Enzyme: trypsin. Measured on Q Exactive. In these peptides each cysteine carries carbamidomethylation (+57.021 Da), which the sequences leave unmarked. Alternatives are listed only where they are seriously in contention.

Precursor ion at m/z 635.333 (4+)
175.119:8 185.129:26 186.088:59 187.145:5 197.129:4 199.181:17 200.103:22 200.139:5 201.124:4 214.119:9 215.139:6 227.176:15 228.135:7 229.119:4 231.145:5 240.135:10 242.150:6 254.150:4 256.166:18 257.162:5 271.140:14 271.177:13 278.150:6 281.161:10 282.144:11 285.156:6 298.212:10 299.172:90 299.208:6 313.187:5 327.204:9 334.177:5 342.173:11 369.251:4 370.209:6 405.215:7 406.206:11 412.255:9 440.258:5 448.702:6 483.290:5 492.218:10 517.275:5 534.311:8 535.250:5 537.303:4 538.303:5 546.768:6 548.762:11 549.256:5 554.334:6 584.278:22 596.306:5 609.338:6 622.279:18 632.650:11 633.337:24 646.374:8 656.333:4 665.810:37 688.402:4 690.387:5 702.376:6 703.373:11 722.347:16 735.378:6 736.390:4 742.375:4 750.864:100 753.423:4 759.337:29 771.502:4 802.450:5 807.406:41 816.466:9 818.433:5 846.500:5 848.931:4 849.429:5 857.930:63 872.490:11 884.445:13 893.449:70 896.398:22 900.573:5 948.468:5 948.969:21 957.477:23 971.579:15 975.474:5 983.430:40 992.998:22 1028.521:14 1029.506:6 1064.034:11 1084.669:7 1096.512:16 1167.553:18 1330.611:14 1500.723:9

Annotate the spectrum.
m/z 175.12: y1
m/z 406.21: y4
m/z 535.25: y5
m/z 622.28: y6
m/z 759.34: y7
m/z 896.40: y8
m/z 448.70: y8 2+
m/z 983.43: y9
m/z 492.22: y9 2+
m/z 1096.51: y10
m/z 548.76: y10 2+
m/z 1167.55: y11
m/z 584.28: y11 2+
m/z 1330.61: y12
m/z 665.81: y12 2+
m/z 722.35: y13 2+
m/z 1500.72: y14
m/z 750.86: y14 2+
m/z 807.41: y15 2+
m/z 857.93: y16 2+
m/z 893.45: y17 2+
m/z 957.48: y18 2+
m/z 993.00: y19 2+
m/z 1028.52: y20 2+
m/z 1064.03: y21 2+
m/z 186.09: b2
m/z 299.17: b3
m/z 412.26: b4
m/z 483.29: b5
m/z 554.33: b6
m/z 753.42: b8
m/z 848.93: y16-H2O 2+
m/z 884.45: y17-H2O 2+
m/z 948.47: y18-H2O 2+
m/z 948.97: y18-NH3 2+
m/z 281.16: b3-H2O
m/z 282.14: b3-NH3
m/z 537.30: b6-NH3
m/z 271.18: a3
m/z 185.13: internal AL
m/z 187.15: internal TL-CO
m/z 197.13: internal TL-H2O
m/z 199.18: internal LL-CO
m/z 200.10: internal AQ
m/z 201.12: internal IS
m/z 214.12: internal AAA
m/z 215.14: internal TL
m/z 227.18: internal LL
m/z 256.17: internal LAA
m/z 271.14: internal AAQ
m/z 298.21: internal ALL
m/z 327.20: internal LAAA
m/z 334.18: internal GLY
m/z 342.17: internal AAAQ
m/z 369.25: internal ALLA
m/z 405.22: internal GLYA
m/z 549.26: y10 2+ isotope
m/z 849.43: y16-H2O 2+ isotope

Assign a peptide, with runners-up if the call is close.
NALLAAAQATLGLYAISHHSEGSSR
Confidence: 99%

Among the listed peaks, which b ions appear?
b2, b3, b4, b5, b6 and b8.

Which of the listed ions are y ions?
y1, y4, y5, y6, y7, y8, y9, y10, y11, y12, y13, y14, y15, y16, y17, y18, y19, y20 and y21.